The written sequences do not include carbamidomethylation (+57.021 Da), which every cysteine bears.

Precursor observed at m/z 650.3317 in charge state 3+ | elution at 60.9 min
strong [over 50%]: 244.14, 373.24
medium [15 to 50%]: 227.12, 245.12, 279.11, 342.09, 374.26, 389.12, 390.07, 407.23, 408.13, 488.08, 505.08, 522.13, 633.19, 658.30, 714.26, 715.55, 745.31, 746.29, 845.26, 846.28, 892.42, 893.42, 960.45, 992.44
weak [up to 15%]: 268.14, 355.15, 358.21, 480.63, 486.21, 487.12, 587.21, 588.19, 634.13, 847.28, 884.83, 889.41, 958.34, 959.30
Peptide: MPEDLQMLVFSATIPEK, high, 99%
Modifications: none
Chemical formula: C87H141N19O27S2
Theoretical neutral mass: 1947.9686 Da
Precursor error: +2.4 ppm
Explained intensity: 42%
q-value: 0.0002
Taxon: Bacillus subtilis
Residues whose order the peaks leave open: M1-Q6, P15-K17
Explained peaks: 373.24 [y3+], 486.21 [y4+], 244.14 [y4++], 587.21 [y5+], 658.30 [y6+], 745.31 [y7+], 892.42 [y8+], 714.26 [b6+], 845.26 [b7+], 958.34 [b8+], 355.15 [y3-H2O+], 374.26 [y3+ isotope]

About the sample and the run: Source organism: Bacillus subtilis subsp. subtilis NCIB 3610 = ATCC 6051 = DSM 10. Conditions of this sample: strain: NCIB 3610; material: pellicle biofilm cells; time: 28 h. The digest was prepared with trypsin. Acquired with HCD fragmentation. Fragments were measured at unit resolution, so match them within 0.5 m/z.